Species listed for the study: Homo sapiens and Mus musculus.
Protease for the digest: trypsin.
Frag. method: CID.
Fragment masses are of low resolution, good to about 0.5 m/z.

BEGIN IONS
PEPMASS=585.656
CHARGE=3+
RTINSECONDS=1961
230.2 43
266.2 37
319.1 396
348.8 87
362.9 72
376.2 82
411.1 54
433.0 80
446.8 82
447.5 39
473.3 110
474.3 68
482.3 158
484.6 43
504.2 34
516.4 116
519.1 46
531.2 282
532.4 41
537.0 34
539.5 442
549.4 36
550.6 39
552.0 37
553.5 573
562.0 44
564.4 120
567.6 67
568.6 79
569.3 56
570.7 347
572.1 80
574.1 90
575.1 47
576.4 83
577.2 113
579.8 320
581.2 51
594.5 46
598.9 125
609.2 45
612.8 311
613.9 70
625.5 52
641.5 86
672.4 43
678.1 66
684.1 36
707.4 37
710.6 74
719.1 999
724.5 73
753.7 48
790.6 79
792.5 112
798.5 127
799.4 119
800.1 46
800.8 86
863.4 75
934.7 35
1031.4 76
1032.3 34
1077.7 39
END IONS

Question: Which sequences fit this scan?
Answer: [+229.1629]-RPAVAPAANFPDSGR
Estimated probability: 99%

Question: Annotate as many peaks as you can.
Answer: 319.1: y3 | 446.8: b7++ | 473.3: b8-H2O++ | 482.3: b8++ | 516.4: y10++ | 531.2: y5 | 532.4: y5 13C | 539.5: b9++ | 552.0: y11++ | 579.8: prec-H2O+++ | 612.8: b10++ | 707.4: b5-NH3 | 719.1: b12++ | 724.5: b5 | 792.5: y7 | 863.4: y8 | 1031.4: y10 | 1032.3: y10 13C | 1077.7: b9

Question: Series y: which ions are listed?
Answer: y3, y5, y7, y8, y10 and y11.

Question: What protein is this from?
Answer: Tubulin polyglutamylase complex subunit 1 (Tpgs1, Q99MS8, Mus musculus), residues 20 to 34.